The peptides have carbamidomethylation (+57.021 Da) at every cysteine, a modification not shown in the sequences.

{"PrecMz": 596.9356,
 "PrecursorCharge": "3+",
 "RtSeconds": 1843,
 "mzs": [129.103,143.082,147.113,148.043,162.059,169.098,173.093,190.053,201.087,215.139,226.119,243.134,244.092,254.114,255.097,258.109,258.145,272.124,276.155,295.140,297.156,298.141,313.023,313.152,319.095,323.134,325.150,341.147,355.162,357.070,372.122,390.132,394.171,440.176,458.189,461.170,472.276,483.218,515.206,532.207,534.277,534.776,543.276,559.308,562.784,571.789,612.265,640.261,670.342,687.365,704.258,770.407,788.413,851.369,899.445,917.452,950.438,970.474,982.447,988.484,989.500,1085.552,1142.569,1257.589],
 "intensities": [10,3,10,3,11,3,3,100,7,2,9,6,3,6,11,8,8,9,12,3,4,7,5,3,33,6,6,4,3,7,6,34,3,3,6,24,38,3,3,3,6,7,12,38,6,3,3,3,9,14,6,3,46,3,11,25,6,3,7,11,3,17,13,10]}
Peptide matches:
1. (ac)-M(ox)EAAADGPAETQSPVEK [secure]
Molecular formula: C73H117N19O31S | Error: -1.9 ppm
Explained peaks:
y(1)-H2O	129.10
int AA	143.08
y(1)	147.11
a(1)	162.06
int PA	169.10
int EA-CO	173.09
b(1)	190.05
int EA	201.09
int GPA	226.12
int ADG	244.09
int EAA-H2O	254.11
b(2)-CH4SO	255.10
int AAD	258.11
y(2)-H2O	258.15
int EAA	272.12
y(2)	276.16
int QSP-H2O	295.14
int PAE	298.14
int QSP	313.15
b(2)	319.10
int ADGP	341.15
int GPAE	355.16
b(3)-H2O	372.12
b(3)	390.13
b(4)	461.17
y(4)	472.28
b(5)	532.21
y(10)++	543.28
y(5)	559.31
y(11)-H2O++	562.78
y(11)++	571.79
b(7)-CH4SO	640.26
y(6)-NH3	670.34
y(6)	687.37
b(7)	704.26
y(7)-H2O	770.41
y(7)	788.41
y(8)-H2O	899.45
y(8)	917.45
y(9)-H2O	970.47
y(9)	988.48
y(10)	1085.55
y(11)	1142.57
y(12)	1257.59

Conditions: The sample analysed here came from Homo sapiens. Cleaved with trypsin. The spectra were recorded with HCD fragmentation.